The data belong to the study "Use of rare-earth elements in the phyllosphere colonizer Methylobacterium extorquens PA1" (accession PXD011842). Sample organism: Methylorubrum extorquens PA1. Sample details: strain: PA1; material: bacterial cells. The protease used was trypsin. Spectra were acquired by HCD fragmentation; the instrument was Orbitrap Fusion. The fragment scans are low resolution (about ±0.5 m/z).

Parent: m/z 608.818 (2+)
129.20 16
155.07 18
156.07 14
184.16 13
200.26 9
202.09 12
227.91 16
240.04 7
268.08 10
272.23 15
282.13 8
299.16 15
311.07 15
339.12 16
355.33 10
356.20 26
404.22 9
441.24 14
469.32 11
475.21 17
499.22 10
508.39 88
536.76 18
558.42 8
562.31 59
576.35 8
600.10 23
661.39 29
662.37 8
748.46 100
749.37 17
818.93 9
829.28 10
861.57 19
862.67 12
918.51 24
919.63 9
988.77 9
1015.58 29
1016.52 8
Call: [Carbamidomethyl]-SGPGLSVSASAAR
Reliability: 0.85
Chemical formula: C49H85N17O19 | Bond coverage: 9 of 12 | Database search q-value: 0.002
Peak annotations: 184.16 -> b2-H2O; 202.09 -> b2; 299.16 -> b3; 356.20 -> b4; 404.22 -> y4; 441.24 -> a5; 469.32 -> b5; 475.21 -> y5; 508.39 -> y11^2; 536.76 -> y12^2; 562.31 -> y6; 600.10 -> precursor-H2O^2; 661.39 -> y7; 662.37 -> y7+i; 748.46 -> y8; 749.37 -> y8+i; 861.57 -> y9; 862.67 -> y9+i; 918.51 -> y10; 919.63 -> y10+i; 1015.58 -> y11; 1016.52 -> y11+i